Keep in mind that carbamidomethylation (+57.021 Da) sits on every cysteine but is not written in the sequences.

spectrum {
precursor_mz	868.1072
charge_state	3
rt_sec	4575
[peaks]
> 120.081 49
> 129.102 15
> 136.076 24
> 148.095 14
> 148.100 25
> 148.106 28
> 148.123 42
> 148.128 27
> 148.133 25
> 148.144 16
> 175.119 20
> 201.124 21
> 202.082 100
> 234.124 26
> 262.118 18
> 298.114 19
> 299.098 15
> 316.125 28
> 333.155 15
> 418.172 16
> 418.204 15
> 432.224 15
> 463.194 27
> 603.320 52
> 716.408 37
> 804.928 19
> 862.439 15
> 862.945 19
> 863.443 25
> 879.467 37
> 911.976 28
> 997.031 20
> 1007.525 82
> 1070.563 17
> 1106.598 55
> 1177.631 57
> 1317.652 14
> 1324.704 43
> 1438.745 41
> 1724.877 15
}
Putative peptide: NSNFFGLVDGLNFAVQYLGKNER
Confidence: very high, 99%
PTMs: none
Formula: C118H176N32O35
Calculated mass: 2601.2976 Da
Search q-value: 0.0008
Source protein: Outer membrane porin F (ompF, P02931)
Protein positions: 163-185
Residues the ladder does not order: N1-S2, G6-L7, G10-L11, G19-K20, N21-E22
Annotation: {"202.082": "b2", "1007.525": "y8", "1177.631": "y10", "1106.598": "y9", "603.320": "y5", "120.081": "imm. F", "1324.704": "y11", "1438.745": "y12", "879.467": "y7", "716.408": "y6", "316.125": "b3", "911.976": "y16++", "463.194": "b4", "234.124": "int. NF-CO", "863.443": "y15++ M+2", "136.076": "imm. Y", "997.031": "y18++", "175.119": "y1", "804.928": "y14++", "862.945": "y15++ M+1", "298.114": "b3-H2O", "262.118": "int. NF", "1070.563": "y19++", "432.224": "int. GLNF", "299.098": "b3-NH3", "418.204": "y3", "862.439": "y15++", "333.155": "int. NFA"}

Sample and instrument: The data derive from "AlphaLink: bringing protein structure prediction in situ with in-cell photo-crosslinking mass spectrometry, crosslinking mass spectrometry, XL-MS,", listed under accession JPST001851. Material from Escherichia coli was analysed. Sample conditions: run type: fraction series; strain: K12; material: cells; treatment: photo-leucine labelling and in-cell UV crosslinking; dose: 0.75 mM photo-leucine; time: 22 h growth; medium: M9 minimal medium with 0.2% glucose; extract: membrane fraction, crosslinked peptides enriched by SCX and SEC; fraction: SCX20_SEC6. Proteins were cut into peptides with trypsin. MS/MS acquired on Orbitrap Fusion Lumos.